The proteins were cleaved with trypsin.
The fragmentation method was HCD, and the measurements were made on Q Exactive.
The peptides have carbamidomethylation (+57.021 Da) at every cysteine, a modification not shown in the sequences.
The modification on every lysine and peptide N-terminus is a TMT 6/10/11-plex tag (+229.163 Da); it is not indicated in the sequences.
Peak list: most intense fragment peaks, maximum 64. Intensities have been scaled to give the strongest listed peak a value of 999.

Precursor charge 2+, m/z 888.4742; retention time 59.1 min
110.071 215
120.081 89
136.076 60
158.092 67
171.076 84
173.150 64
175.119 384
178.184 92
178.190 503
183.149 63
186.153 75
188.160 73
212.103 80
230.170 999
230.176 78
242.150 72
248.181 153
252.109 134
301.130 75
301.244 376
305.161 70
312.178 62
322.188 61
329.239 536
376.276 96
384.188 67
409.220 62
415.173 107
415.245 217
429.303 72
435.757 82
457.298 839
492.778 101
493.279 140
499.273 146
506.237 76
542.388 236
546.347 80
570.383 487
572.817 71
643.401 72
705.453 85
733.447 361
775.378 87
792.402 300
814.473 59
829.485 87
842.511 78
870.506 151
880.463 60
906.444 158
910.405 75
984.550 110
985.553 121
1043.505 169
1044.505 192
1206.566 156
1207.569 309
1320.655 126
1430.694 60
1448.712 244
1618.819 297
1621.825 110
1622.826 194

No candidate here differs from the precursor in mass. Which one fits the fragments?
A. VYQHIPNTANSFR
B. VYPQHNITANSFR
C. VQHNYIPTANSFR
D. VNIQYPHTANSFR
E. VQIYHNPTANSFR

Best fit: E

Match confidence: firm
Fragment annotation:
| m/z | ion |
|---|---|
| 110.07 | Imm-H |
| 120.08 | Imm-F |
| 136.08 | Imm-Y |
| 158.09 | y1-NH3 |
| 175.12 | y1 |
| 212.10 | int(NP) |
| 230.17 | cleaved tag |
| 242.15 | int(QI) |
| 252.11 | int(HN) |
| 301.13 | int(YH) |
| 301.24 | a1 |
| 305.16 | y2-NH3 |
| 322.19 | y2 |
| 329.24 | b1 |
| 384.19 | int(NPTA) |
| 409.22 | y3 |
| 415.17 | int(YHN) |
| 429.30 | a2 |
| 457.30 | b2 |
| 492.78 | b6 2+ |
| 506.24 | y4-NH3 |
| 542.39 | a3 |
| 570.38 | b3 |
| 705.45 | a4 |
| 733.45 | b4 |
| 775.38 | y7-NH3 |
| 792.40 | y7 |
| 842.51 | a5 |
| 870.51 | b5 |
| 906.44 | y8 |
| 984.55 | b6 |
| 985.55 | b6 13C |
| 1043.51 | y9 |
| 1044.51 | y9 13C |
| 1206.57 | y10 |
| 1430.69 | y12-NH3 |